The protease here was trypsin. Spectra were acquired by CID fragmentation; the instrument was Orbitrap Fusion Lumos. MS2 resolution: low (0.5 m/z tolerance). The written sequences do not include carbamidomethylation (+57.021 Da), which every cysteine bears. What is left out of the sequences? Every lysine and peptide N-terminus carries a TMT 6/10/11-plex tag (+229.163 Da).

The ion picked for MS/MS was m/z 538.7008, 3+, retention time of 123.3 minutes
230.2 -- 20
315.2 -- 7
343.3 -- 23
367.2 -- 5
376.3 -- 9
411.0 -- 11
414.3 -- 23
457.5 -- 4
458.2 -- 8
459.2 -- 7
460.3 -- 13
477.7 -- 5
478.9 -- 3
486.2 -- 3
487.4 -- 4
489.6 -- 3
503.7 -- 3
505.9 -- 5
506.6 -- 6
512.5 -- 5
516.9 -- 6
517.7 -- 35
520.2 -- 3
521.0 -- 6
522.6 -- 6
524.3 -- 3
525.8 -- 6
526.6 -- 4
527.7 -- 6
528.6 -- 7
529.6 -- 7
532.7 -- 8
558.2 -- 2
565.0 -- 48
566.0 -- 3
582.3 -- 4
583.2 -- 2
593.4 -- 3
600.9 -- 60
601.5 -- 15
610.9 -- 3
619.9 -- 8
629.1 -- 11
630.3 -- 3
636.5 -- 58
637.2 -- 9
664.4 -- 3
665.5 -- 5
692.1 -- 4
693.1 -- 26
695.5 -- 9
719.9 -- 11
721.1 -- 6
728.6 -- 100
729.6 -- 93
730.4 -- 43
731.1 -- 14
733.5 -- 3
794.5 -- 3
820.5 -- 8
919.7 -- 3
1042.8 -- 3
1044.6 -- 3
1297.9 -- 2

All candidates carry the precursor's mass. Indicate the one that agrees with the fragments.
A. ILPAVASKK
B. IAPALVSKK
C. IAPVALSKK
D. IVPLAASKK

B

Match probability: 99%
Peaks accounted for:
mz,ion
376.3,y1+
733.5,y2+
367.2,y2++
820.5,y3+
411.0,y3++
919.7,y4+
460.3,y4++
516.9,y5++
600.9,y7++
636.5,y8++
343.3,b1+
414.3,b2+
582.3,b4+
695.5,b5+
794.5,b6+
619.9,b8++
315.2,a1+
532.7,precursor-H2O+++